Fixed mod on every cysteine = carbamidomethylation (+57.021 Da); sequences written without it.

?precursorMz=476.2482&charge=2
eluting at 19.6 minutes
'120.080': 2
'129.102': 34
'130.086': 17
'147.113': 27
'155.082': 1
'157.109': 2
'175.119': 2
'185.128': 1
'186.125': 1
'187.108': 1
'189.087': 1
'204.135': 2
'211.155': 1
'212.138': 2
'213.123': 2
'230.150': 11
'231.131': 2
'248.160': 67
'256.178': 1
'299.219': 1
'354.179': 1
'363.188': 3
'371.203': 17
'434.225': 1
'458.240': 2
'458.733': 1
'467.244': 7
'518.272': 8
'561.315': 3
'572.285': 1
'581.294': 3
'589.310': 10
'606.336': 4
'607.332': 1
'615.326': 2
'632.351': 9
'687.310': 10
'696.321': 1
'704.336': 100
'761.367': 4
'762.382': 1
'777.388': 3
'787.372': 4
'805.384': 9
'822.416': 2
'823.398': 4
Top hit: RVDFADTK - 0.99
PTMs: none | Calculated mass: 950.4821 Da | Mass error: -0.3 ppm | Explained intensity: 88% | Bond coverage: 6 of 7 | From protein: Serpin peptidase inhibitor, clade A (alpha-1 antiproteinase, antitrypsin), member 10b (serpina10b, A0A8C4EM21) | Position in protein: 177-184 | Species: Dicentrarchus labrax | Observed mass: 950.482 Da
Fragment matches: 704.336: b6, 248.160: y2, 129.102: y1-H2O, 147.113: y1, 371.203: b3, 130.086: y1-NH3, 230.150: y2-H2O, 589.310: b5, 687.310: b6-NH3, 805.384: b7, 518.272: b4, 467.244: precursor-H2O++, 787.372: b7-H2O, 561.315: a5, 581.294: y5, 777.388: a7, 363.188: y3, 231.131: y2-NH3, 120.080: imm(F), 572.285: b5-NH3, 354.179: b3-NH3, 256.178: b2, 696.321: y6, 434.225: y4

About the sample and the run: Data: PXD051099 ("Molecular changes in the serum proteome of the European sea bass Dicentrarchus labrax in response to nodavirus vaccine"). Sample from Dicentrarchus labrax. Sample conditions: material: blood serum. Digestion enzyme: trypsin. Instrument of acquisition: Orbitrap Exploris 480.